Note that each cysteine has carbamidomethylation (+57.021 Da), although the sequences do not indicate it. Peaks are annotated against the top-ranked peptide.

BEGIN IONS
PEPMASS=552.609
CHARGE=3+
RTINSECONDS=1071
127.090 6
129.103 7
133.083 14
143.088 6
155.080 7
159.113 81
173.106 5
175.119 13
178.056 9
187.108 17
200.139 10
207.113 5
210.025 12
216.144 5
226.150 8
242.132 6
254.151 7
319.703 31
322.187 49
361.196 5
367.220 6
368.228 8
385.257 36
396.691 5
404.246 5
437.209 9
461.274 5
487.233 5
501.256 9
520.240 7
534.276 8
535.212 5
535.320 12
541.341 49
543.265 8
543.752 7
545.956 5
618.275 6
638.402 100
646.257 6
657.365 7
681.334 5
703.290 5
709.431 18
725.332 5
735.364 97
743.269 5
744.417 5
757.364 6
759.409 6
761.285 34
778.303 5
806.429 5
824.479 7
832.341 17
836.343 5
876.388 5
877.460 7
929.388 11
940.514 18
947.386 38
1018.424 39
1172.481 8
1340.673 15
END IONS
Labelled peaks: 175.119 (y1), 385.257 (y3), 541.341 (y5), 638.402 (y6), 319.703 (y6++), 709.431 (y7), 1340.673 (y12), 735.364 (y13++), 187.108 (b2), 947.386 (b8), 1018.424 (b9), 1172.481 (b11), 368.228 (y3-NH3), 929.388 (b8-H2O), 159.113 (a2), 155.080 (int(PG)), 254.151 (int(PGV))
Candidates:
- SVECRAEDAPGVPLR (99%)
Mods: only the fixed ones | Molecular formula: C68H114N22O24S | Calculated mass: 1654.8097 Da | Cleavages seen: 8 of 14 | Taxon: Homo sapiens | Observed mass: 1654.805 Da

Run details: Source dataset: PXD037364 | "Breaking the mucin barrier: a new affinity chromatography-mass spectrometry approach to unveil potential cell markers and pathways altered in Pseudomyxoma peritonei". Species in the dataset: Homo sapiens and Trypanosoma cruzi cruzi. Peptides were generated by digestion with trypsin. Source instrument: TripleTOF 6600.